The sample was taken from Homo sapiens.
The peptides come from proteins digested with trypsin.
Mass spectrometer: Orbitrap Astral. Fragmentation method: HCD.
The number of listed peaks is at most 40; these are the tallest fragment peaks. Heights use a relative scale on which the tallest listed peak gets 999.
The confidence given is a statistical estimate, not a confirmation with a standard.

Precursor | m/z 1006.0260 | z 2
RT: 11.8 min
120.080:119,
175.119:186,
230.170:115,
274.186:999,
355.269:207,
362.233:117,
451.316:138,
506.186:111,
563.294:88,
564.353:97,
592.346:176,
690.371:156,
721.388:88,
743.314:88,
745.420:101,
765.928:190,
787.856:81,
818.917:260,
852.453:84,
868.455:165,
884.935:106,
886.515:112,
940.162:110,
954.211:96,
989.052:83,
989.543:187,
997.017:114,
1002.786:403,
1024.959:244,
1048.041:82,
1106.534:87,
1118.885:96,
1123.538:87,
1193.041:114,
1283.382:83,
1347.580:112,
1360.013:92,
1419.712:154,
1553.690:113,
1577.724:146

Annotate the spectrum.
120.080 is imm(F), 175.119 is y1, 274.186 is y2, 362.233 is b1, 563.294 is y10-H2O++, 564.353 is a3, 592.346 is b3, 721.388 is b4, 868.455 is b5, 997.017 is parent-H2O++, 1419.712 is y12

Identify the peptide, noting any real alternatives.
#1 [+304.2071]-GMVEFQEGVELVDVR (99%)

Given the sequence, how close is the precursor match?
The error is -2.1 ppm, given a calculated m/z of 1006.0281.